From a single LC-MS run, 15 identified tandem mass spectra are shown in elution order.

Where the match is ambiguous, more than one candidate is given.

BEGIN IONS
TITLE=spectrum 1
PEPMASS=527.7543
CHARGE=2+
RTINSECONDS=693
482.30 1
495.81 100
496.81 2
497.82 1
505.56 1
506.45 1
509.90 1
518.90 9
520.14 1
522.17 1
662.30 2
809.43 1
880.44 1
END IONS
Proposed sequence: (+229.16)-SSEEM(+15.99)AR (90%)
Mods: a TMT 6/10/11-plex tag on the N-terminus and oxidation on M5
Precursor error: -2.2 ppm
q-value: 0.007
Protein: Translation initiation factor eIF2B subunit beta (EIF2B2, P49770)
Organism: Homo sapiens
Measured neutral mass: 1053.494 Da
Residues whose order the peaks leave open: S1-R7
Fragment matches: 518.90 parent-H2O^2+

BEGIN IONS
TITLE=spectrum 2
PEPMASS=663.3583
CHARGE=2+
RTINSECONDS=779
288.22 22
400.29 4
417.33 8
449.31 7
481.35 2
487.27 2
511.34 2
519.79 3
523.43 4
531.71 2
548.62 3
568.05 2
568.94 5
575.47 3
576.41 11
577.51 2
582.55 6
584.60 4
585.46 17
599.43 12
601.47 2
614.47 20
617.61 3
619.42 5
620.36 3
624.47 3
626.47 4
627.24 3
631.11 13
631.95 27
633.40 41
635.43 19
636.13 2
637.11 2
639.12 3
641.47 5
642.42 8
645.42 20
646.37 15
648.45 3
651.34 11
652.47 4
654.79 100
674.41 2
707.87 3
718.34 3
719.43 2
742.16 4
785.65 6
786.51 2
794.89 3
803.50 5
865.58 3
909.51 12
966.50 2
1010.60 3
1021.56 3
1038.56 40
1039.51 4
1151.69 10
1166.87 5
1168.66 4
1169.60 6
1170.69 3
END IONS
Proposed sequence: (+229.16)-HREQEELR (90%)
Mods: a TMT 6/10/11-plex tag on the N-terminus
Precursor error: -2.3 ppm
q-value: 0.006
Protein: Paraspeckle component 1 (PSPC1, Q8WXF1)
Organism: Homo sapiens
Measured neutral mass: 1324.702 Da
Residues whose order the peaks leave open: H1-R2, Q4-E5
Fragment matches: 654.79 parent-H2O^2+ | 1038.56 b6 | 288.22 y2 | 635.43 b3-NH3 | 909.51 b5 | 576.41 b7^2+ | 1151.69 b7 | 417.33 y3 | 803.50 y6 | 523.43 b2 | 1039.51 b6 isotope | 400.29 y3-NH3 | 1021.56 b6-NH3 | 1010.60 a6 | 624.47 a3 | 674.41 y5

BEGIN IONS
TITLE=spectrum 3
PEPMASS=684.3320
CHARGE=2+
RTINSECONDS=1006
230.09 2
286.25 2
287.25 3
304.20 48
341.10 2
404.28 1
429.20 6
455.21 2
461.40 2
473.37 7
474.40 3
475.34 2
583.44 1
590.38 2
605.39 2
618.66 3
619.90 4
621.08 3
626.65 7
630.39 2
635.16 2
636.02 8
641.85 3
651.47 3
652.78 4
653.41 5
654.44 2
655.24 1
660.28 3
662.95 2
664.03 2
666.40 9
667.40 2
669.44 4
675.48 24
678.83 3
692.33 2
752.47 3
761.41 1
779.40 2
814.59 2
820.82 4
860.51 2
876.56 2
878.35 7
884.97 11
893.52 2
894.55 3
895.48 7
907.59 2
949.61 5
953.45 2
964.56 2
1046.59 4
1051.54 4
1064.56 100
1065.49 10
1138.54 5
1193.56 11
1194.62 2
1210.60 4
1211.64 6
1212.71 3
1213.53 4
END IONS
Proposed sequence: (+229.16)-SSGSGSSVADER (99%)
Mods: a TMT 6/10/11-plex tag on the N-terminus
Precursor error: -2.4 ppm
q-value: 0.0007
Protein: GRB2-associated-binding protein 1 (GAB1, Q13480)
Organism: Homo sapiens
Measured neutral mass: 1366.649 Da
Residues whose order the peaks leave open: S4-G5
Fragment matches: 1064.56 b10 | 304.20 y2 | 675.48 parent-H2O^2+ | 1193.56 b11 | 1065.49 b10 isotope | 878.35 b8 | 949.61 b9 | 1051.54 y11 | 1046.59 b10-H2O | 287.25 y2-NH3 | 1194.62 b11 isotope | 605.39 b5 | 779.40 b7 | 907.59 y9 | 964.56 y10 | 860.51 b8-H2O | 404.28 b2 | 761.41 b7-H2O

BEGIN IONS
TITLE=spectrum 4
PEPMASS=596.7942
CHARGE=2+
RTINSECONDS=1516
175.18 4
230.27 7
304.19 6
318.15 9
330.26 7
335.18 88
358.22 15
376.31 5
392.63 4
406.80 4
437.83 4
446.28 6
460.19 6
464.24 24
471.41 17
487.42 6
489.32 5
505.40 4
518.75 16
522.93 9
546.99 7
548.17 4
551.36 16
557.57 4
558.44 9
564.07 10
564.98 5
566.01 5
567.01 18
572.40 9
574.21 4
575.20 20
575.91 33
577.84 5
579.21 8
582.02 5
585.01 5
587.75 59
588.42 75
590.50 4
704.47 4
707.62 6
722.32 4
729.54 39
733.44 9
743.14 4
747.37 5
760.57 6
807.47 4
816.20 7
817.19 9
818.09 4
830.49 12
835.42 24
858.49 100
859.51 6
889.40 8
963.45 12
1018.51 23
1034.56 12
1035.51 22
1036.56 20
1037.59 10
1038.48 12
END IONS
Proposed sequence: (+229.16)-QLEEEC(+57.02)R (90%)
Mods: a TMT 6/10/11-plex tag on the N-terminus and carbamidomethylation on C6
Precursor error: -1.5 ppm
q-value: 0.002
Protein: Actin filament-associated protein 1 (AFAP1, Q8N556)
Organism: Homo sapiens
Measured neutral mass: 1191.574 Da
Residues whose order the peaks leave open: none
Fragment matches: 858.49 b5 | 335.18 y2 | 587.75 parent-H2O^2+ | 729.54 b4 | 835.42 y6 | 464.24 y3 | 1018.51 b6 | 575.20 y4-H2O | 471.41 b2 | 358.22 b1 | 830.49 a5 | 318.15 y2-NH3 | 572.40 a3 | 330.26 a1 | 446.28 y3-H2O | 859.51 b5 isotope | 175.18 y1 | 722.32 y5

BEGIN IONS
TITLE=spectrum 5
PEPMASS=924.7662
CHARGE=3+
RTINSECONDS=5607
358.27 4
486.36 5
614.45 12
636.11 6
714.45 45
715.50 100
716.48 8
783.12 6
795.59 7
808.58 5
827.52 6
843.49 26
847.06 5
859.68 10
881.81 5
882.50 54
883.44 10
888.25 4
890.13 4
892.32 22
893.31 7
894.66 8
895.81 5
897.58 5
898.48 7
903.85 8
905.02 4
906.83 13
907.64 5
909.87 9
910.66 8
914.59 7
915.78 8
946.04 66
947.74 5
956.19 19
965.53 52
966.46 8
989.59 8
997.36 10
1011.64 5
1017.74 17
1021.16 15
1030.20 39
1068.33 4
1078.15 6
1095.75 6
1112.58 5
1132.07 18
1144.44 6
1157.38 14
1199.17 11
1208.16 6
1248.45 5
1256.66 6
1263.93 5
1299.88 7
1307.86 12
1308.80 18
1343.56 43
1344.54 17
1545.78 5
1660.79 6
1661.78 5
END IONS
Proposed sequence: (+229.16)-QQIDELRDSDSVC(+57.02)DSGVETSFR (99%)
Mods: a TMT 6/10/11-plex tag on the N-terminus and carbamidomethylation on C13
Precursor error: -3.7 ppm
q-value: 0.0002
Protein: Nuclear factor NF-kappa-B p105 subunit (NFKB1, P19838)
Organism: Homo sapiens
Measured neutral mass: 2771.277 Da
Residues whose order the peaks leave open: I3-D4, L6-R7, S9-D10, V17-E18, T19-F21
Fragment matches: 715.50 b10^2+ | 946.04 b14^2+ | 882.50 y8 | 965.53 y17^2+ | 714.45 b4 | 1343.56 y12 | 1030.20 y18^2+ | 843.49 b5 | 1132.07 b18^2+ | 1017.74 b16^2+ | 1344.54 y12 isotope | 1021.16 y18-H2O^2+ | 1157.38 y10 | 614.45 b8^2+ | 1199.17 y21-H2O^2+ | 883.44 y8 isotope | 997.36 y9 | 989.59 b15^2+ | 1299.88 b21^2+ | 1256.66 y11 | 1660.79 y15 | 1208.16 y21^2+ | 486.36 b2 | 808.58 b12^2+ | 1112.58 b7 | 1661.78 y15 isotope | 1545.78 y14 | 888.25 b13^2+ | 358.27 b1

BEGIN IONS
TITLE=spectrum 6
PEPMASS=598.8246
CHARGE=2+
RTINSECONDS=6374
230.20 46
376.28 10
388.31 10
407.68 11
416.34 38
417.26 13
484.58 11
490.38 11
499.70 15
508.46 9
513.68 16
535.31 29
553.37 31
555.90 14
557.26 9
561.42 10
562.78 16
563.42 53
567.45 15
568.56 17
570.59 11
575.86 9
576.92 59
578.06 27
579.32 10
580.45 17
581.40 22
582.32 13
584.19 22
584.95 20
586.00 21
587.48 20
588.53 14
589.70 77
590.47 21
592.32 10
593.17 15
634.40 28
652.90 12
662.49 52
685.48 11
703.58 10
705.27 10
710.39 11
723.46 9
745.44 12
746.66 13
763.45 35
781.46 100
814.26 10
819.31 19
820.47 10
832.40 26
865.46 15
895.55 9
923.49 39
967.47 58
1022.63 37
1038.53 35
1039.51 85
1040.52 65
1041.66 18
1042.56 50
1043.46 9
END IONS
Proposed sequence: (+229.16)-WFVTC(+57.02)VR (99%)
Mods: a TMT 6/10/11-plex tag on the N-terminus and carbamidomethylation on C5
Precursor error: -2.4 ppm
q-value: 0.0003
Protein: Valine--tRNA ligase (VARS1, P26640)
Organism: Homo sapiens
Measured neutral mass: 1195.635 Da
Residues whose order the peaks leave open: none
Fragment matches: 781.46 y6 | 589.70 parent-H2O^2+ | 563.42 b2 | 662.49 b3 | 923.49 b5 | 416.34 b1 | 1022.63 b6 | 763.45 b4 | 535.31 y4 | 634.40 y5 | 745.44 b4-H2O | 388.31 a1 | 895.55 a5

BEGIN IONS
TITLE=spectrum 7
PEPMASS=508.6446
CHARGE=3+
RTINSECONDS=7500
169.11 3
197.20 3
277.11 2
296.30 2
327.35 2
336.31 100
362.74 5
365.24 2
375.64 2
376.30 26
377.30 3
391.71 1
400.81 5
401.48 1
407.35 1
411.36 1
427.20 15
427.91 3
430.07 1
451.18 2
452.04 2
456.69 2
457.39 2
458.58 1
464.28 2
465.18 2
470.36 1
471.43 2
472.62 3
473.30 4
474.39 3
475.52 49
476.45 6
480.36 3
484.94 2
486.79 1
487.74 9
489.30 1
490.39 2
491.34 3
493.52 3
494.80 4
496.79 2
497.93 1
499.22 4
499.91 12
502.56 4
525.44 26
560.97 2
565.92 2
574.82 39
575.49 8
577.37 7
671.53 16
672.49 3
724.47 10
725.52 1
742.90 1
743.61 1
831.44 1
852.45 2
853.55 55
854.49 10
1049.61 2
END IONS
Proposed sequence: (+229.16)-SFLFEPVVK(+229.16) (99%)
Mods: a TMT 6/10/11-plex tag on the N-terminus and a TMT 6/10/11-plex tag on K9
Precursor error: -3.0 ppm
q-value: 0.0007
Protein: Serine/threonine-protein phosphatase 4 regulatory subunit 3A (PPP4R3A, Q6IN85)
Organism: Homo sapiens
Measured neutral mass: 1522.912 Da
Residues whose order the peaks leave open: S1-L3, P6-V7
Fragment matches: 336.31 y4^2+ | 853.55 b5 | 475.52 y2 | 574.82 b8^2+ | 525.44 b7^2+ | 376.30 y1 | 671.53 y4 | 427.20 b5^2+ | 854.49 b5 isotope | 724.47 b4 | 577.37 b3 | 476.45 y2 isotope | 362.74 b4^2+ | 400.81 y5^2+ | 672.49 y4 isotope | 377.30 y1 isotope | 565.92 b8-H2O^2+ | 1049.61 b7 | 725.52 b4 isotope

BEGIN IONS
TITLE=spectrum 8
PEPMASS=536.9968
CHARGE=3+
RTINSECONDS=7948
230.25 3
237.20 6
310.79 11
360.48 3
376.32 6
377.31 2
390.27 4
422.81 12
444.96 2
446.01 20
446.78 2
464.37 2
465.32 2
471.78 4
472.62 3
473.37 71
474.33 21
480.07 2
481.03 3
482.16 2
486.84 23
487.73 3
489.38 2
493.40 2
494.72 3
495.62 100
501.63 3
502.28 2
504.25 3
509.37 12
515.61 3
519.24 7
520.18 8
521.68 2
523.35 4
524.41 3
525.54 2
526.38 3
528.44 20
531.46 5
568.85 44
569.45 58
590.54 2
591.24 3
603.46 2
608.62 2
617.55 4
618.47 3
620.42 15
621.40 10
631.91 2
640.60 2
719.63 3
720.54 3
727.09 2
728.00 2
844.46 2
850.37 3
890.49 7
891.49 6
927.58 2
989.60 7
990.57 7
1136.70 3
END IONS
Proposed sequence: (+229.16)-LYDVVAVFPK(+229.16) (99%)
Mods: a TMT 6/10/11-plex tag on the N-terminus and a TMT 6/10/11-plex tag on K10
Precursor error: -0.4 ppm
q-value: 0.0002
Protein: Ribonuclease P protein subunit p30 (RPP30, P78346)
Organism: Homo sapiens
Measured neutral mass: 1607.969 Da
Residues whose order the peaks leave open: L1-A6
Fragment matches: 495.62 b7^2+ | 473.37 y2 | 568.85 b8^2+ | 474.33 y2 isotope | 446.01 b6^2+ | 620.42 y3 | 310.79 y3^2+ | 890.49 b6 | 989.60 b7 | 376.32 y1 | 237.20 y2^2+ | 719.63 y4 | 1136.70 b8 | 377.31 y1 isotope

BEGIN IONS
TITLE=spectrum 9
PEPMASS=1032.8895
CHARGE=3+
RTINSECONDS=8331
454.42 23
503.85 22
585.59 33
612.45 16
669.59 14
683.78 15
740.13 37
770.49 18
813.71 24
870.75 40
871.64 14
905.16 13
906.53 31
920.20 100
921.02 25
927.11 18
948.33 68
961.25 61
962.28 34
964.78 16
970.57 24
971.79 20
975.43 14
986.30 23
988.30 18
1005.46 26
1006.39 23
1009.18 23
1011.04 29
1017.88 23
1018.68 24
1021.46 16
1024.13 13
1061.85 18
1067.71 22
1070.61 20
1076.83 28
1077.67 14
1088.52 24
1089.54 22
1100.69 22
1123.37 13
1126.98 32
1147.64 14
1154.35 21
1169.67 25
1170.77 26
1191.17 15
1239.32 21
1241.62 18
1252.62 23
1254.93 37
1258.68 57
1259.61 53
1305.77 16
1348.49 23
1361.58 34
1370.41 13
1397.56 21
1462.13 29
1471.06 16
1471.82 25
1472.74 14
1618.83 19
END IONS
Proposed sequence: (+229.16)-EGQLLHVYPVLFNVGINEQQTLAER (99%)
Mods: a TMT 6/10/11-plex tag on the N-terminus
Precursor error: -4.5 ppm
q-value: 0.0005
Protein: Inositol polyphosphate 4-phosphatase type II (INPP4B, O15327)
Organism: Homo sapiens
Measured neutral mass: 3095.647 Da
Residues whose order the peaks leave open: E1-L5, P9-L11, N17-E18, T21-L22
Fragment matches: 920.20 b14^2+ | 948.33 b15^2+ | 1258.68 y11 | 1259.61 y11 isotope | 870.75 b13^2+ | 740.13 b11^2+ | 1254.93 b20^2+ | 1361.58 b22^2+ | 585.59 b8^2+ | 1126.98 b18^2+ | 1462.13 b24^2+ | 1005.46 b16^2+ | 1169.67 b8 | 1471.82 y13 | 1088.52 y9 | 813.71 b12^2+ | 454.42 b6^2+ | 503.85 b7^2+ | 1397.56 b23^2+ | 1070.61 y9-H2O | 1618.83 y14 | 770.49 b5 | 1241.62 y11-NH3 | 964.78 y17^2+ | 1472.74 y13 isotope

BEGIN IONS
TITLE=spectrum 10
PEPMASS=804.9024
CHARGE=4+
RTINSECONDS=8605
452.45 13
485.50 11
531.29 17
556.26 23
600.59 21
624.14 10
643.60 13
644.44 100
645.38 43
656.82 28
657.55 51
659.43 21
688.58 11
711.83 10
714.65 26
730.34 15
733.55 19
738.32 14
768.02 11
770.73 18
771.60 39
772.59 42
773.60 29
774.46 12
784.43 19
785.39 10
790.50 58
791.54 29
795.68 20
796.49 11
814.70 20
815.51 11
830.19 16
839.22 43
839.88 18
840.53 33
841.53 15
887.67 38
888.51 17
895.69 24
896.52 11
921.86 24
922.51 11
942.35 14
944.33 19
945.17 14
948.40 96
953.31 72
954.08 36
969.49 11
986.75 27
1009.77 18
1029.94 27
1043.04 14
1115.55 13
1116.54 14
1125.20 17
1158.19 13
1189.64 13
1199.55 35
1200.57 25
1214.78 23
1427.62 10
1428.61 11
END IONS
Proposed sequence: (+229.16)-DGELPVEDDIDLSDVELDDLGK(+229.16)DEL (99%)
Mods: a TMT 6/10/11-plex tag on the N-terminus and a TMT 6/10/11-plex tag on K22
Precursor error: -1.8 ppm
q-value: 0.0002
Protein: Protein disulfide-isomerase A6 (PDIA6, Q15084)
Organism: Homo sapiens
Measured neutral mass: 3215.580 Da
Residues whose order the peaks leave open: D1-E3, P5-V6, D14-V15, L17-D19, K22-L25
Fragment matches: 644.44 b4 | 953.31 y15^2+ | 790.50 y5 | 645.38 b4 isotope | 839.22 y13^2+ | 1199.55 b9 | 840.53 b6 | 791.54 y5 isotope | 1200.57 b9 isotope | 895.69 y14^2+ | 921.86 b15^2+ | 795.68 y12^2+ | 814.70 b13^2+ | 733.55 y4 | 1009.77 y16^2+ | 531.29 b3 | 841.53 b6 isotope | 1115.55 y8-H2O or y18-H2O^2+ | 452.45 y6^2+ | 688.58 y10^2+ | 969.49 b7 | 1427.62 b11 | 624.14 y9^2+

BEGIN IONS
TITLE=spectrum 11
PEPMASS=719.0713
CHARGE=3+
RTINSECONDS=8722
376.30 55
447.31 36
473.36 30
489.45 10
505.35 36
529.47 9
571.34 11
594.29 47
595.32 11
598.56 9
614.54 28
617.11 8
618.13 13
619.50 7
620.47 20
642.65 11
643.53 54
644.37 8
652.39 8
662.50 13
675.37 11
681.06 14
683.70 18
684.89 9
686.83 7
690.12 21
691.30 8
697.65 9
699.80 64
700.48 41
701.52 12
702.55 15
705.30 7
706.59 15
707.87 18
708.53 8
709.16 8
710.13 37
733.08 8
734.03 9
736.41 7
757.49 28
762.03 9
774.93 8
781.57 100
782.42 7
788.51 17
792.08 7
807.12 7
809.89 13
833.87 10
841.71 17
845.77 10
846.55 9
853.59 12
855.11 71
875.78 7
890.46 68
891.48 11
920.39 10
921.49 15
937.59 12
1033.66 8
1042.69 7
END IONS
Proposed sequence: (+229.16)-MVPLC(+57.02)QVEVLYFAK(+229.16) (90%)
Mods: a TMT 6/10/11-plex tag on the N-terminus, carbamidomethylation on C5 and a TMT 6/10/11-plex tag on K14
Precursor error: -3.1 ppm
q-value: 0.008
Protein: Molybdopterin synthase sulfur carrier subunit (MOCS2, O96033)
Organism: Homo sapiens
Measured neutral mass: 2154.192 Da
Residues whose order the peaks leave open: M1-V9
Fragment matches: 781.57 b11^2+ | 855.11 b12^2+ | 890.46 b13^2+ | 699.80 b10^2+ | 376.30 y1 | 643.53 b9^2+ | 594.29 y3 | 447.31 y2 | 757.49 y4 | 853.59 y5-NH3 | 595.32 y3 isotope | 529.47 b7^2+ or a3 | 652.39 b4-H2O

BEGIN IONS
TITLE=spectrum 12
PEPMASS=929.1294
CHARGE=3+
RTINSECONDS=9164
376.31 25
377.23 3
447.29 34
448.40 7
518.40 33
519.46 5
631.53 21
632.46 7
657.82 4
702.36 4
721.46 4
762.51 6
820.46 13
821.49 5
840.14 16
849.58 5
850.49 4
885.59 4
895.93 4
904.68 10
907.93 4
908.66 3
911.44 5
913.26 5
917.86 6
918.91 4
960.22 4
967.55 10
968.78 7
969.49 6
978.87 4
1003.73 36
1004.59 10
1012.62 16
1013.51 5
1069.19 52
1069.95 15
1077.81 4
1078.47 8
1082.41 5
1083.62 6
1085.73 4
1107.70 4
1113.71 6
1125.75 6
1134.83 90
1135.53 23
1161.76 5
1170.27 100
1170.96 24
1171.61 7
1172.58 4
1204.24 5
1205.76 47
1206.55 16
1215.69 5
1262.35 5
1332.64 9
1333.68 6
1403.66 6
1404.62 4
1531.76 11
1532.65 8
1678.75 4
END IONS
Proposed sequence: (+229.16)-DFTQVFDSYAQFEESMIAAK(+229.16) (99%)
Mods: a TMT 6/10/11-plex tag on the N-terminus and a TMT 6/10/11-plex tag on K20
Precursor error: -2.1 ppm
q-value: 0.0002
Protein: Pre-mRNA-splicing factor SYF1 (XAB2, Q9HCS7)
Organism: Homo sapiens
Measured neutral mass: 2784.366 Da
Residues whose order the peaks leave open: D1-Q4, S8-Y9
Fragment matches: 1170.27 b18^2+ | 1134.83 b17^2+ | 1069.19 b16-H2O^2+ | 1205.76 b19^2+ | 1003.73 b15-H2O^2+ | 447.29 y2 | 518.40 y3 | 376.31 y1 | 631.53 y4 | 1012.62 b15^2+ | 840.14 b12^2+ | 820.46 b5 | 1531.76 b11 | 967.55 b6 | 904.68 b13^2+ | 1332.64 b9 | 1532.65 b11 isotope | 448.40 y2 isotope | 632.46 y4 isotope | 1403.66 b10 | 1333.68 b9 isotope | 762.51 y5 | 1082.41 b7 | 821.49 b5 isotope | 519.46 y3 isotope | 849.58 y6 | 721.46 b4 | 1404.62 b10 isotope | 1107.70 y8 | 702.36 b10^2+ | 1678.75 b12 | 377.23 y1 isotope

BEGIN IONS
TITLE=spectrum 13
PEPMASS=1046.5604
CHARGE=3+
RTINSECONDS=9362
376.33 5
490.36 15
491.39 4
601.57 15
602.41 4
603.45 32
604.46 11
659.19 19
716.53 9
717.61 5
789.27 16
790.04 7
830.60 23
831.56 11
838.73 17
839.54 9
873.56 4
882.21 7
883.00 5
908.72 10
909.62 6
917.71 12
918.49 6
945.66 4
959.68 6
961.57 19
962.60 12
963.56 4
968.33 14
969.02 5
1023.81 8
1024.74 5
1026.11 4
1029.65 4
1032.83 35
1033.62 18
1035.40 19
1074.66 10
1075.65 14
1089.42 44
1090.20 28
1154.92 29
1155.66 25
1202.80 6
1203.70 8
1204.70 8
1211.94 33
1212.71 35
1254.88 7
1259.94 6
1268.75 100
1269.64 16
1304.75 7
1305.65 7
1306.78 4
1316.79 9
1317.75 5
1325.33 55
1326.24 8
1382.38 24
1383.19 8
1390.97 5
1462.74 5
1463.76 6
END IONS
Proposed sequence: (+229.16)-RLFAQLAGDDMEVSATELMNILNK(+229.16) (99%)
Mods: a TMT 6/10/11-plex tag on the N-terminus and a TMT 6/10/11-plex tag on K24
Precursor error: -2.3 ppm
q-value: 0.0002
Protein: Calpain small subunit 1 (CAPNS1, P04632)
Organism: Homo sapiens
Measured neutral mass: 3136.659 Da
Residues whose order the peaks leave open: R1-A7, G8-D9, M11-E12
Fragment matches: 1089.42 b18^2+ | 1032.83 b17^2+ | 1211.94 b20^2+ | 603.45 y3 | 1154.92 b19^2+ | 830.60 y5 | 961.57 y6 | 659.19 b10^2+ | 838.73 b13^2+ | 789.27 b12^2+ | 490.36 y2 | 601.57 b9^2+ | 968.33 b16^2+ | 917.71 b15^2+ | 962.60 y6 isotope | 831.56 y5 isotope | 604.46 y3 isotope | 908.72 b15-H2O^2+ | 1074.66 y7 | 1316.79 b10 | 716.53 y4 | 1203.70 y8 | 1023.81 b17-H2O^2+ | 1204.70 y8 isotope | 882.21 b14^2+ | 1304.75 y9 | 1305.65 y9 isotope | 969.02 y15^2+ | 1462.74 y11 | 376.33 y1 | 1317.75 b10 isotope | 1029.65 b7 | 491.39 y2 isotope

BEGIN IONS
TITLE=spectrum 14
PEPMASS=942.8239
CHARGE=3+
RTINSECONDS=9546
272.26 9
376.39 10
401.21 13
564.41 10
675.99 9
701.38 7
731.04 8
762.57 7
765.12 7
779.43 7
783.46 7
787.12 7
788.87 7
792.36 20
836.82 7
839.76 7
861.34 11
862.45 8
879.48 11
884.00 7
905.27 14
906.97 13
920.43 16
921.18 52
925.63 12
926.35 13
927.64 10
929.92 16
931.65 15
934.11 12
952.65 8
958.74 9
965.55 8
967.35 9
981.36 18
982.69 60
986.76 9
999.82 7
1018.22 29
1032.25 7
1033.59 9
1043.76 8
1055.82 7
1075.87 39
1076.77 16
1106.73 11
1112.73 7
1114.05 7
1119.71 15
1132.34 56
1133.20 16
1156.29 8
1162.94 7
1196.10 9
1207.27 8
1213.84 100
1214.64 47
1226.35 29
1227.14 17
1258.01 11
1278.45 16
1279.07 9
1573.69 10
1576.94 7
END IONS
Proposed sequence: (+229.16)-FGQVTPM(+15.99)EVDILFQLADLYEPR (90%)
Mods: a TMT 6/10/11-plex tag on the N-terminus and oxidation on M7
Precursor error: -0.5 ppm
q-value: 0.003
Protein: Electrogenic aspartate/glutamate antiporter SLC25A13, mitochondrial (SLC25A13, Q9UJS0)
Organism: Homo sapiens
Measured neutral mass: 2825.450 Da
Residues whose order the peaks leave open: F1-T5, P6-Q14, P21-R22
Fragment matches: 1213.84 b19^2+ | 982.69 b15^2+ | 1132.34 b18^2+ | 1075.87 b17^2+ | 1018.22 b16^2+ | 792.36 y6 | 1278.45 b20^2+ | 401.21 y3 | 926.35 b14^2+ | 564.41 y4 | 272.26 y2 | 762.57 b5 | 779.43 b12-H2O^2+

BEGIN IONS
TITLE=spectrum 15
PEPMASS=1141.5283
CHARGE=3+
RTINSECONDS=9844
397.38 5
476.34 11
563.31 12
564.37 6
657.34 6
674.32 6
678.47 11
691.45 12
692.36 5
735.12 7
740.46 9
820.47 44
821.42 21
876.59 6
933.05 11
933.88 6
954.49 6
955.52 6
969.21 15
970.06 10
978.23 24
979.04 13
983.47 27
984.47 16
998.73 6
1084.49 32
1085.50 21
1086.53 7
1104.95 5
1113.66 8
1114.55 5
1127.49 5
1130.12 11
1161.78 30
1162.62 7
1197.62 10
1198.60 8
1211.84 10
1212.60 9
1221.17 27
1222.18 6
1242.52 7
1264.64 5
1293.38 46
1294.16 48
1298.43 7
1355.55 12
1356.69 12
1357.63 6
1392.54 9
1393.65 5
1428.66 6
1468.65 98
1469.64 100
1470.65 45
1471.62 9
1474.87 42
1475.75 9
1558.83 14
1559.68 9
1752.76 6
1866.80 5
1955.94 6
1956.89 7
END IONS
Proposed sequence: (+229.16)-GMGESC(+57.02)FEDLLPWLMETLTYEQSSVDR (99%)
Mods: a TMT 6/10/11-plex tag on the N-terminus and carbamidomethylation on C6
Precursor error: -2.6 ppm
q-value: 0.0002
Protein: Stalled ribosome sensor GCN1 (GCN1, Q92616)
Organism: Homo sapiens
Measured neutral mass: 3421.563 Da
Residues whose order the peaks leave open: G1-G3, E4-E8, P12-W13, M15-T17, E21-Q22, S24-R27
Fragment matches: 1469.64 b11 isotope | 1468.65 b11 | 1293.38 b20-H2O^2+ | 820.47 y7 | 1474.87 y24^2+ | 1084.49 y9 | 983.47 y8 | 978.23 y16^2+ | 821.42 y7 isotope | 1085.50 y9 isotope | 984.47 y8 isotope | 969.21 y16-H2O^2+ | 1558.83 y13 | 691.45 y6 or b5 | 1355.55 b10 | 1356.69 b10 isotope | 563.31 y5 | 476.34 y4 | 678.47 b10^2+ | 933.05 b14^2+ | 1211.84 b19-H2O^2+ | 1197.62 y10 | 1559.68 y13 isotope | 1198.60 y10 isotope | 1113.66 b17^2+ | 1242.52 b9 | 876.59 b13^2+ | 1127.49 b8

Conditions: The sample material stems from Homo sapiens. The proteins had been digested by trypsin. Fragmentation by CID; spectra measured on Orbitrap Fusion Lumos. MS2 resolution: low (0.5 m/z tolerance).